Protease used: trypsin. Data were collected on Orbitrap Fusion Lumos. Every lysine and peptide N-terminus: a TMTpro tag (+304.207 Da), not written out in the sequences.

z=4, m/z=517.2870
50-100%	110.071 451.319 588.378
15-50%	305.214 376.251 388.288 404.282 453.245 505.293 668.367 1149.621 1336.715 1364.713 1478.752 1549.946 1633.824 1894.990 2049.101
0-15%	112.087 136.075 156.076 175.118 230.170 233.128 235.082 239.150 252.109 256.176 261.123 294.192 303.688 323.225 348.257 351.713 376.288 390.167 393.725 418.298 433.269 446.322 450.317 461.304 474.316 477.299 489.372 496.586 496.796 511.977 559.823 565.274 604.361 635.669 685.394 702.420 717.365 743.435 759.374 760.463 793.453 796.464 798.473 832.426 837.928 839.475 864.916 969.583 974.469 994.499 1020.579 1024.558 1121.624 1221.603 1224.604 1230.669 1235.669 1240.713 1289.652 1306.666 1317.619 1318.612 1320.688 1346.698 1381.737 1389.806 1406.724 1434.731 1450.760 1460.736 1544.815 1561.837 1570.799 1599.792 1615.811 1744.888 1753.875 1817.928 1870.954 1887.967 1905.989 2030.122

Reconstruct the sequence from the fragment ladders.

From precursor m/z 517.2870 and charge 4+, the neutral mass comes to 2065.119 Da.

The y ladder begins at 19.018 (water plus a proton) and is read from the C-terminus:
y1 451.319: +432.301 = K(+304.21)
y2 588.378: +137.059 = H
y3 702.420: +114.042 = N
y ion 1306.666: +604.246 = unidentified residues
y ion 1561.837: +255.171 = a gap consistent with R + V
From the last y ion up to MH+: 504.29 = a gap consistent with A + E, after taking off the terminal +304.21

Series: b; read from: N-terminus; start: a proton (1.007):
b1 376.251: +375.244 = A with the terminal +304.21
b2 505.293: +129.042 = E
b3 604.361: +99.068 = V
b4 760.463: +156.102 = R
b6 1020.579: +260.116 = a gap consistent with L/I + M(+15.99), or P + Y
b7 1149.621: +129.042 = E
b9 1364.713: +215.092 = a gap consistent with N + T, or Q + S
b10 1478.752: +114.039 = N
b11 1615.811: +137.059 = H
The whole peptide (MH+ - H2O) lies 432.30 above the last b ion, matching K(+304.21)

These steps get as far as AEVR<gap 260.116>E<gap 215.092>NHK, leaving the gaps open.

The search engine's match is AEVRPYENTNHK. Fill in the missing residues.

- PY: calculated 260.116, observed 260.116
- NT: calculated 215.091, observed 215.092
Whole peptide: calculated 2065.120 Da, measured 2065.119.

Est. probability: 99%
Fragment annotation:
ion	m/z
y1	451.319
y2	588.378
imm H	110.071
b10	1478.752
b2	505.293
tag ion	305.214
b7	1149.621
a9	1336.715
b9	1364.713
b1	376.251
a10	1450.760
b4	760.463
y10-NH3	1544.815
y10	1561.837
a7	1121.624
b4-NH3	743.435
b9-H2O	1346.698
b6	1020.579
b11	1615.811
a2	477.299
y8	1306.666
y3	702.420
b3	604.361
y8-NH3	1289.652
y3-NH3	685.394
a1	348.257
b10-H2O	1460.736
int(PY-CO)	233.128
imm Y	136.075
y3 2+	351.713
y4-NH3 2+	393.725
int(PY)	261.123
int(NH)	252.109
int(VR)	256.176
int(PYE)	390.167
imm R-NH3	112.087